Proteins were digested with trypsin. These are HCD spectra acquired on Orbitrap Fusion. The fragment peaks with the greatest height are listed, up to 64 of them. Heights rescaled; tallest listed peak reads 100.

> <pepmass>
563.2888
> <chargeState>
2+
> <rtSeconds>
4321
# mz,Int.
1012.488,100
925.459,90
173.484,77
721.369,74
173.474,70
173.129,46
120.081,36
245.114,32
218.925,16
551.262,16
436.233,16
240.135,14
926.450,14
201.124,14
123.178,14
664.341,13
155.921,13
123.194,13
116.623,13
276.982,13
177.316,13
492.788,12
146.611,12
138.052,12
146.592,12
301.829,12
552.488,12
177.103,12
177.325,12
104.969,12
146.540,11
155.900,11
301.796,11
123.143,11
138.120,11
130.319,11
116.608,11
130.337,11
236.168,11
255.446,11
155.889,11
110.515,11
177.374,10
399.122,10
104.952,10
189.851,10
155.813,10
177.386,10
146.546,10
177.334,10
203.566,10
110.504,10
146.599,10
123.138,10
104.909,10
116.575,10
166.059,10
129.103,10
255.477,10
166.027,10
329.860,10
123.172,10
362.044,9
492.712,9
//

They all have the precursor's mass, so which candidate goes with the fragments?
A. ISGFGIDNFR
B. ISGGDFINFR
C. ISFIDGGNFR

Option: A; peptide: ISGFGIDNFR. Tally of matched b and y ions: 7 for A, 4 for B and 4 for C.

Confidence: 99%
What each peak is: 120.081 [imm. F]; 173.129 [a2]; 201.124 [b2]; 240.135 [b3-H2O]; 436.233 [y3]; 551.262 [y4]; 664.341 [y5]; 721.369 [y6]; 925.459 [y8]; 1012.488 [y9]